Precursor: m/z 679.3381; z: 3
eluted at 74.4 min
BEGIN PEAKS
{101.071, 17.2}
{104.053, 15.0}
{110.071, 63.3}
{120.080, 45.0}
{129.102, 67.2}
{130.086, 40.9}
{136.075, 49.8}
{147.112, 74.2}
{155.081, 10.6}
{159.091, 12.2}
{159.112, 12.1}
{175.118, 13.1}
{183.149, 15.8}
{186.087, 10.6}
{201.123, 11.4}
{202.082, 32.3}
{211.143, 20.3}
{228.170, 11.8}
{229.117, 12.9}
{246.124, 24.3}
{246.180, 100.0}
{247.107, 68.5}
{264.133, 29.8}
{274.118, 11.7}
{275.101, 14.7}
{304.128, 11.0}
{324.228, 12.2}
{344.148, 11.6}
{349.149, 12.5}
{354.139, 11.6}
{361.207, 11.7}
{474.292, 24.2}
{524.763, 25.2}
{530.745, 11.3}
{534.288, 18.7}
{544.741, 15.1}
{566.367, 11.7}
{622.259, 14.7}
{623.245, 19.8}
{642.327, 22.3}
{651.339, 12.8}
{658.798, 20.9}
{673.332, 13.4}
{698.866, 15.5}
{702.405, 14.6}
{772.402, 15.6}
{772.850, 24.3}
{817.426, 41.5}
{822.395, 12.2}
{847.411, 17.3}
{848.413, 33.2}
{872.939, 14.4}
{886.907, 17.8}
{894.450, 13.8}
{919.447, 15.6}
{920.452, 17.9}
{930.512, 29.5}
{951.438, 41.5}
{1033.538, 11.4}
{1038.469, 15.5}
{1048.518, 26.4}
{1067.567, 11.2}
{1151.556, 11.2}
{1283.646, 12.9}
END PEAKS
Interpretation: QYSNFLTDHIDLDLDVK 99%
Mods: none
Chemical formula: C91H138N22O31
Precursor error: +1.3 ppm
Explained intensity: 65%
Bonds covered: 12 of 16
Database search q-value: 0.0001
From protein: Hemagglutinin/protease regulatory protein (hapR, A0A655XL55)
Residues: 75-91
Observed mass: 2034.992 Da
Stretches of unproven order: Q1-Y2, S3-N4, T7-D8, L12-D13
Fragment assignments: 101.071 = a1, 110.071 = H immonium, 120.080 = F immonium, 129.102 = y1-H2O, 130.086 = y1-NH3, 136.075 = Y immonium, 147.112 = y1, 201.123 = int(ID-CO), 202.082 = int(SN), 228.170 = y2-H2O, 229.117 = int(ID), 246.180 = y2, 264.133 = a2, 274.118 = b2-H2O, 275.101 = b2-NH3, 349.149 = int(SNF), 354.139 = int(TDH), 361.207 = y3, 474.292 = y4, 534.288 = y9²⁺, 544.741 = b9-H2O²⁺, 622.259 = b5-H2O, 623.245 = b5-NH3, 642.327 = y11²⁺, 658.798 = b11-H2O²⁺, 673.332 = parent-H2O³⁺, 698.866 = y12²⁺, 702.405 = y6, 772.402 = y13²⁺, 772.850 = b13-H2O²⁺, 817.426 = y7, 872.939 = y15²⁺, 886.907 = b15-H2O²⁺, 930.512 = y8, 1067.567 = y9, 1283.646 = y11

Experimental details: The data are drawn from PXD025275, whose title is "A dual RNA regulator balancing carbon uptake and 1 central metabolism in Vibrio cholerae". Organism(s): Vibrio cholerae O1 biovar El Tor str. N16961. Experimental condition: material: cell lysate immunoprecipitate; genotype: wild type with SPA-tagged vcdP over-expression plasmid; treatment: anti-FLAG pull-down; medium: LB; time: mid-log phase. Digestion enzyme: trypsin. Fragmentation by HCD; spectra measured on Q Exactive Plus.